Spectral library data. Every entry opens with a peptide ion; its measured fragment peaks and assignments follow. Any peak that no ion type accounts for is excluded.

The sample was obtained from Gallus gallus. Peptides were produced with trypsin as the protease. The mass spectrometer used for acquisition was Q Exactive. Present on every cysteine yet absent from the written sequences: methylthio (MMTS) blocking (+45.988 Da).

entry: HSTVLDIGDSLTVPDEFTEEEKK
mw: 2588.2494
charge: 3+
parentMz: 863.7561
mass_to_charge: [110.072,120.081,129.102,130.086,147.113,215.138,225.099,229.118,275.207,286.139,342.130,383.709,412.219,425.213,489.197,504.243,513.250,533.292,538.300,611.306,620.314,626.291,653.326,675.822,719.285,763.384,766.410,823.430,910.451,938.459,1007.478,1025.487,1039.495,1138.572,1154.522,1221.613,1233.561,1239.623,1251.574,1350.643,1451.679]
h: [0.136,0.077,0.112,0.041,0.070,0.062,0.070,0.028,0.045,0.041,0.079,0.066,0.042,0.075,0.061,0.043,0.104,0.039,0.104,0.091,0.087,0.389,0.259,0.044,0.038,0.078,0.193,0.065,0.085,0.159,0.169,0.224,0.092,0.068,0.093,0.269,0.072,0.081,1.000,0.101,0.170]
ion: ["H immonium","F immonium","y1-H2O","y1-NH3","y1","internal-LT","b2","internal-LD","y2","internal-DIG","internal-PDE","b7²⁺","b8²⁺","b4","internal-PDEF","b10-H2O²⁺","b10²⁺","y4","b5","b12-H2O²⁺","b12²⁺","y10²⁺","b6","y11²⁺","internal-PDEFTE","y6","b7","b8","y7","b9","b10-H2O","b10","y8","b11","y9","b12-H2O","y10-H2O","b12","y10","y11","y12"]
Conf.: firm, 99%

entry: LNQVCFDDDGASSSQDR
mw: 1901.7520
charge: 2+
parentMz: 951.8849
mass_to_charge: [101.072,120.081,158.092,175.119,200.140,211.107,221.077,228.134,243.110,249.073,290.146,339.166,342.176,356.191,377.130,401.176,418.205,427.269,438.236,455.261,592.269,679.299,750.339,807.360,829.311,922.385,1037.411,1152.440,1299.510,1448.507,1547.570]
h: [0.373,0.060,0.014,0.242,0.143,0.049,0.015,0.329,0.193,0.027,0.043,0.121,0.060,0.546,0.027,0.022,0.027,0.066,0.042,0.093,0.081,0.186,0.056,0.459,0.112,0.212,0.316,0.367,0.373,1.000,0.257]
ion: ["Q immonium","F immonium","y1-NH3","y1","a2","b2-NH3","internal-VC-CO","b2","internal-NQ","internal-VC","y2","b3-NH3","internal-NQV","b3","internal-QVC","y3-NH3","y3","a4","b4-NH3","b4","y5","y6","y7","y8","y15-H2O²⁺","y9","y10","y11","y12","y13","y14"]
Conf.: firm, 99%

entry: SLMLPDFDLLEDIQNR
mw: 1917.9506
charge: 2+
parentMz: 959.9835
mass_to_charge: [101.071,104.054,120.081,173.127,175.119,201.124,211.145,213.088,217.136,245.131,289.164,326.170,332.164,360.157,475.182,588.264,645.332,737.864,774.374,887.458,1000.547,1115.567,1262.637,1377.670,1474.717,1587.788]
h: [0.062,0.293,0.107,0.211,0.079,0.540,0.039,0.104,0.070,0.039,0.027,0.027,0.438,0.042,0.089,0.052,0.099,0.113,0.150,0.166,0.175,0.113,0.178,0.090,1.000,0.048]
ion: ["Q immonium","M immonium","F immonium","a2","y1","b2","internal-LP","internal-PD","internal-LM-CO","internal-LM","y2","internal-LPD","b3","internal-PDF","internal-PDFD","internal-PDFDL","y5","y12²⁺","y6","y7","y8","y9","y10","y11","y12","y13"]
Conf.: firm, 99%

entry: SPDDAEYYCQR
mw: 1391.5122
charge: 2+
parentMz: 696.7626
mass_to_charge: [136.075,157.099,175.119,185.094,286.147,300.119,415.146,452.175,486.184,653.241,907.341,978.376,1093.406,1208.435]
h: [0.309,1.000,0.406,0.560,0.100,0.314,0.279,0.229,0.101,0.154,0.644,0.636,0.562,0.863]
ion: ["Y immonium","a2","y1","b2","y2-NH3","b3","b4","y3","b5","y10²⁺","y6","y7","y8","y9"]
Conf.: firm, 99%

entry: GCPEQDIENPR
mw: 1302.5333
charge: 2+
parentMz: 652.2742
mass_to_charge: [102.053,179.031,272.171,386.214,427.211,515.258,540.257,549.265,628.341,743.368,854.402,871.426,982.458,1000.470,1097.521]
h: [0.106,0.183,0.384,0.286,0.116,0.433,0.242,0.784,0.452,0.712,0.307,1.000,0.148,0.668,0.358]
ion: ["E immonium","a2","y2","y3","y7-H2O²⁺","y4","y9-H2O²⁺","y9²⁺","y5","y6","y7-NH3","y7","y8-H2O","y8","y9"]
Conf.: firm, 99%